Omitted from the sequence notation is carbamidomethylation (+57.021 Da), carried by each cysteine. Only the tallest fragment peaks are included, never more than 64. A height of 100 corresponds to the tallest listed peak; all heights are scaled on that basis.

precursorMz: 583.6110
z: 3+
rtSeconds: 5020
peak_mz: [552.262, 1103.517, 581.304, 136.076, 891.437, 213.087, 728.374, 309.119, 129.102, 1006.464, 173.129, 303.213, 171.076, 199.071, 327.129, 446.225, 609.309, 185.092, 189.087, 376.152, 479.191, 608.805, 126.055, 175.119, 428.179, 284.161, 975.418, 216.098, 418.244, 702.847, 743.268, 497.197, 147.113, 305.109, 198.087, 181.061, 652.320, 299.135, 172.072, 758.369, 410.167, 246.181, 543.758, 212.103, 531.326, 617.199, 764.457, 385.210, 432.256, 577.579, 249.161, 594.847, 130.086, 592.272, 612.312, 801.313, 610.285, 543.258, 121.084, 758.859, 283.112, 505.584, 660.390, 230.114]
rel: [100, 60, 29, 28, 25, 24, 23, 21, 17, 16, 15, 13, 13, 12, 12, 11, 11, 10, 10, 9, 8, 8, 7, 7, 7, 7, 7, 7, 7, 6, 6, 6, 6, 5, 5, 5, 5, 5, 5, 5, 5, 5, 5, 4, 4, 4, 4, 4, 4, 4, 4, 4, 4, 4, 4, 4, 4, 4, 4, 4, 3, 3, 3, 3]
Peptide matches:
#1 ESQTSIPDYFYDRK	99%
Mods: none | Elemental formula: C78H113N19O27 | Calculated mass: 1747.8053 Da | Precursor error: +3.3 ppm | Share of listed intensity explained: 72%
Peak annotations: 129.102 (y1-H2O), 130.086 (y1-NH3), 136.076 (imm Y), 147.113 (y1), 185.092 (PD-CO internal), 189.087 (a2), 198.087 (SQ-H2O internal), 199.071 (b2-H2O), 212.103 (QT-H2O internal), 213.087 (PD internal), 216.098 (SQ internal), 230.114 (QT internal), 303.213 (y2), 327.129 (b3-H2O), 376.152 (PDY internal), 418.244 (y3), 428.179 (b4-H2O), 446.225 (y6++), 543.258 (y8-H2O++), 543.758 (y8-H2O++ 13C), 552.262 (y8++), 581.304 (y4), 608.805 (y9++), 609.309 (y9++ 13C), 652.320 (y10++), 702.847 (y11++), 728.374 (y5), 801.313 (PDYFYD internal), 891.437 (y6), 1006.464 (y7), 1103.517 (y8)

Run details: Organism(s): Homo sapiens. Recorded for this sample: strain: HEK293T; material: cells. The sample was digested using trypsin. Acquired with HCD fragmentation.